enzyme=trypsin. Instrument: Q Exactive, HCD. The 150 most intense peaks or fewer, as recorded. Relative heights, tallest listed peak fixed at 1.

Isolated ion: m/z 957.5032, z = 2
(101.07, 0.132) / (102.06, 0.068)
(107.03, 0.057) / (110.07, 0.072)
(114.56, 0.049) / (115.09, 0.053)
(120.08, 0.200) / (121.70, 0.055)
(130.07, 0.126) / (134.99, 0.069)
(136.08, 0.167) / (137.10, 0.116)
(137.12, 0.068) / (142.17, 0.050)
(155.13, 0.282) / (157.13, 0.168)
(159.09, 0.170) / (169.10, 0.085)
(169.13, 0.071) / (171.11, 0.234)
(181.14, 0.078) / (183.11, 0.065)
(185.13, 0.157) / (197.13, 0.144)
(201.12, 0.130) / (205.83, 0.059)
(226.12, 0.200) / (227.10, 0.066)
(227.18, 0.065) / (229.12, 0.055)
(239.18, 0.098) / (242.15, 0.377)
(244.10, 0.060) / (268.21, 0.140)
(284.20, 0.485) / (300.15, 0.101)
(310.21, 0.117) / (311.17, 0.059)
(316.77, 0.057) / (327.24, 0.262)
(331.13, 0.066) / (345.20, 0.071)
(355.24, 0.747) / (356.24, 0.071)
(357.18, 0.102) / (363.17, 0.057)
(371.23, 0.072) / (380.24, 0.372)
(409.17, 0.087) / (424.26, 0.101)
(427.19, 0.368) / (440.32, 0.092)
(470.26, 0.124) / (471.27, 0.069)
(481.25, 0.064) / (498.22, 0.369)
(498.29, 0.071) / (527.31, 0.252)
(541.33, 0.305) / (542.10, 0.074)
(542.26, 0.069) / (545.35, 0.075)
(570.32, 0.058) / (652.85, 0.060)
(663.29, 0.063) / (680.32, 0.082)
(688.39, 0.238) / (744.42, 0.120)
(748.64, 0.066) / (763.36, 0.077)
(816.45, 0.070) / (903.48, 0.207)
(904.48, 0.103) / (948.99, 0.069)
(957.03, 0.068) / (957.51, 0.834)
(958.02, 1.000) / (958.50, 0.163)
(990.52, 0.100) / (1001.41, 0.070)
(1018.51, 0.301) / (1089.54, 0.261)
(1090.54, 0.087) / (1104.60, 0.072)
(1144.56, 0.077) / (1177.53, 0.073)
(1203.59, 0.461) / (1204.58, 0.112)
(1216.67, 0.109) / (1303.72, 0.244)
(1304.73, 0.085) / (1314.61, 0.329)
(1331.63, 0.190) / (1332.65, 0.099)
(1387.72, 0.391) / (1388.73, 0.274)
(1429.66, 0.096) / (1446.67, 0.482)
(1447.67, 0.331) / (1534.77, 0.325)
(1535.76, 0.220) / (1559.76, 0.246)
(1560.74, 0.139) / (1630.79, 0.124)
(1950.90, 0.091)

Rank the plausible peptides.
LGLALDQNADSQFWSLK[Label:13C(6)15N(2)]
ID confidence: 0.99

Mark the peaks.
immonium Q: 101.07
immonium F: 120.08
y1-H2O: 137.12
y1: 155.13
int LA-CO: 157.13
immonium W: 159.09
b2: 171.11
int SL-H2O: 183.11
int LA: 185.13
int SL: 201.12
int LD: 229.12
int GLA: 242.15
y2: 268.21
b3: 284.20
int ALD: 300.15
a4: 327.24
int DSQ: 331.13
b4: 355.24
b4 M+1: 356.24
int LDQ: 357.18
int SQF: 363.17
y4: 541.33
y5: 688.39
y6: 816.45
y7: 903.48
parent-NH3++: 948.99
y8: 1018.51
y9: 1089.54
y9 M+1: 1090.54
y10: 1203.59
y11-NH3: 1314.61
y11: 1331.63
y12-NH3: 1429.66
y12: 1446.67
y12 M+1: 1447.67
b14: 1559.76
y14: 1630.79

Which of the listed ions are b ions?
b2, b3, b4 and b14.

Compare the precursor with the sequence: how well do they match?
theoretical_mz=957.4960; error=+7.5 ppm.

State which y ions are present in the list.
y1, y2, y4, y5, y6, y7, y8, y9, y10, y11, y12 and y14.